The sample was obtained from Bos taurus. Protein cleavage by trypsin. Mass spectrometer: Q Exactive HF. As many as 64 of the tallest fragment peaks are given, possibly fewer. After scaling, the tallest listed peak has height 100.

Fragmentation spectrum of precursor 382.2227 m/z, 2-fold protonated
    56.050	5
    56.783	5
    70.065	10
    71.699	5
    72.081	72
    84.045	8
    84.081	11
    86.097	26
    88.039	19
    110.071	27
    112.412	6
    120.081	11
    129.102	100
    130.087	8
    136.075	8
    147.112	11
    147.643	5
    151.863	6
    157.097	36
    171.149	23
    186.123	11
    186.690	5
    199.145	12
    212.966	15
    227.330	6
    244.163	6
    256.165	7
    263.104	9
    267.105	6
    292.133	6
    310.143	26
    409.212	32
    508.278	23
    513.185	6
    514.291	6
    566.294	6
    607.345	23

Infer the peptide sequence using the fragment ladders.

From precursor m/z 382.2227 and charge 2+, the neutral mass comes to 762.431 Da.

In the y series, reading runs from the C-terminus and begins at water plus a proton (19.018):
y1 147.112: +128.094 = K
y2 310.143: +163.031 = M(+31.99)
y3 409.212: +99.069 = V
y4 508.278: +99.066 = V
y5 607.345: +99.067 = V
From the last y ion to the whole peptide (MH+): 156.09 = a gap that could be R, or G + V

b series, N-terminal end first, starting from the mass of a proton (1.007):
b? 157.097: +156.090 = a gap that could be R, or G + V
b? 256.165: +99.068 = V

From these steps alone: [156.090 Da]VVVM[Dioxidation]K.

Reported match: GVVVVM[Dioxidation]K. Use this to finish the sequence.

156.090 Da is GV, whose residues add up to 156.090.
Calculated mass 762.431 Da; observed 762.431 Da.

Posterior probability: 0.90
Annotated peaks: 72.081 Imm-V | 84.081 Imm-K-NH3 | 129.102 a2+ | 130.087 y1-NH3+ | 147.112 y1+ | 157.097 b2+ | 171.149 internal VV-CO | 199.145 internal VV | 256.165 b3+ | 263.104 internal VM[Dioxidation] | 292.133 y2-H2O+ | 310.143 y2+ | 409.212 y3+ | 508.278 y4+ | 607.345 y5+